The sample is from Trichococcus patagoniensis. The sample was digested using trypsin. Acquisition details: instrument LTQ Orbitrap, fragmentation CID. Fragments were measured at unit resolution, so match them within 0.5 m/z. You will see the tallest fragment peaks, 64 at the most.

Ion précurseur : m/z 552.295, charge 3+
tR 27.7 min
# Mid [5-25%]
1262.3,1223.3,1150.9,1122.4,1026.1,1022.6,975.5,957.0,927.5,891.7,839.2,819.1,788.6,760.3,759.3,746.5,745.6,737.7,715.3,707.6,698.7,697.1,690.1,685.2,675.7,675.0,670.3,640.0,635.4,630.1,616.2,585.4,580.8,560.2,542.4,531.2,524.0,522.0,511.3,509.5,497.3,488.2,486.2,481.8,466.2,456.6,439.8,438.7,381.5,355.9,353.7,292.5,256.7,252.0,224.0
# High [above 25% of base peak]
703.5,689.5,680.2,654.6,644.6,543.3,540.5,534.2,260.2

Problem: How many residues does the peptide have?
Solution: The peptide is 13 residues long.

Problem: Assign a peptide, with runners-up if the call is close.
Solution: QIKYEDFDKVELK (99%)

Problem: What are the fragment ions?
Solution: 260.2 [y2+], 488.2 [y4+], 616.2 [y5+], 497.3 [y8++], 1122.4 [y9+], 707.6 [y11++], 975.5 [y8-H2O+], 511.3 [b8-H2O++], 689.5 [b11-H2O++], 698.7 [b11++ or y11-H2O++]